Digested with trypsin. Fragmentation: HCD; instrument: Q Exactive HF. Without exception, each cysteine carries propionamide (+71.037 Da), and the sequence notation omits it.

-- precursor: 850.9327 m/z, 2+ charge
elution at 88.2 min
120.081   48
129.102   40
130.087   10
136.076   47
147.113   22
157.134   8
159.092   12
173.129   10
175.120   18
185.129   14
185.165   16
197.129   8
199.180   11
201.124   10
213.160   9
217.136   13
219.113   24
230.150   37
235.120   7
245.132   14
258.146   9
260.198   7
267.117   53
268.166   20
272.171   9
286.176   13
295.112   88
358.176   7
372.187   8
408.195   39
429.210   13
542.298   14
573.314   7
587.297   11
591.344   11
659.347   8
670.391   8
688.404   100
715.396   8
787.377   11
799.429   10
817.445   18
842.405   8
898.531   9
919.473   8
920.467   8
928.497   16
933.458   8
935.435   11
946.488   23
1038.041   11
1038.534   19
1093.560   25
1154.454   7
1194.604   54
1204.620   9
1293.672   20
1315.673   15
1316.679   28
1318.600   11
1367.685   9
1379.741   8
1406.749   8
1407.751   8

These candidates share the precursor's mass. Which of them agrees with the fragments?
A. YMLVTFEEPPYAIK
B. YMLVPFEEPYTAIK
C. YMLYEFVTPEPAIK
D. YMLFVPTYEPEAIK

Option A, YMLVTFEEPPYAIK. In terms of matched b and y ions, the counts are 12 for A, 7 for B, 6 for C and 6 for D.

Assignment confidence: firm, 99%
Peak annotations: 688.404 -> y(6) | 295.112 -> b(2) | 1194.604 -> y(10) | 267.117 -> a(2) | 120.081 -> imm(F) | 136.076 -> imm(Y) | 129.102 -> y(1)-H2O | 408.195 -> b(3) | 1093.560 -> y(9) | 946.488 -> y(8) | 147.113 -> y(1) | 1293.672 -> y(11) | 817.445 -> y(7) | 185.165 -> int LV-CO | 185.129 -> int AI | 542.298 -> int PPYAI | 245.132 -> int ML | 217.136 -> int ML-CO | 429.210 -> int PPYA | 591.344 -> y(5) | 201.124 -> int VT | 130.087 -> y(1)-NH3 | 799.429 -> y(7)-H2O | 173.129 -> int VT-CO | 213.160 -> int LV | 157.134 -> int AI-CO | 1407.751 -> y(12) iso1 | 1406.749 -> y(12) | 260.198 -> y(2) | 358.176 -> int PPY